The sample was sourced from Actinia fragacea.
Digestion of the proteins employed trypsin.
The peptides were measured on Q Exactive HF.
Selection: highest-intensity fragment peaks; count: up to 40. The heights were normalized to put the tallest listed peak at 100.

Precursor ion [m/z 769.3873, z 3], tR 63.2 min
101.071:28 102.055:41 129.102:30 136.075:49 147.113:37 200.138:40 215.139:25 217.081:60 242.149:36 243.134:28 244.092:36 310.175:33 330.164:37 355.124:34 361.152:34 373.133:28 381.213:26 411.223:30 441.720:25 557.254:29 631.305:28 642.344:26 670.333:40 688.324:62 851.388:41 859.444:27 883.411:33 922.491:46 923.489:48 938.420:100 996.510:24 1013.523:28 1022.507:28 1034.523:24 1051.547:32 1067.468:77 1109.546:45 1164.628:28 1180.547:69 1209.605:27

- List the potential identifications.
  QVTDKVNDLILESYGGYTYK (0.99)

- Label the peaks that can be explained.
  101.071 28 a1
102.055 41 immonium E
129.102 30 y1-18
136.075 49 immonium Y
147.113 37 y1
200.138 40 a2
215.139 25 int. LE-28
217.081 60 int. TD
242.149 36 unassigned
243.134 28 int. LE
244.092 36 unassigned
310.175 33 y2
330.164 37 int. LES
355.124 34 unassigned
361.152 34 unassigned
373.133 28 unassigned
381.213 26 unassigned
411.223 30 y3
441.720 25 b8-18^2
557.254 29 y4-17
631.305 28 y5
642.344 26 unassigned
670.333 40 unassigned
688.324 62 y6
851.388 41 y7
859.444 27 unassigned
883.411 33 b8-17
922.491 46 unassigned
923.489 48 unassigned
938.420 100 y8
996.510 24 unassigned
1013.523 28 b9
1022.507 28 unassigned
1034.523 24 unassigned
1051.547 32 unassigned
1067.468 77 y9
1109.546 45 unassigned
1164.628 28 unassigned
1180.547 69 y10
1209.605 27 unassigned

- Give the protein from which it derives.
  Amine oxidase (LOC116308551, A0A6P8J5B0, Actinia tenebrosa), residues 214 to 233.

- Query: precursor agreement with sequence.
  Referenced to the computed m/z of 769.3899, the error is -3.3 ppm.

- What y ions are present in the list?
  y1, y2, y3, y5, y6, y7, y8, y9 and y10.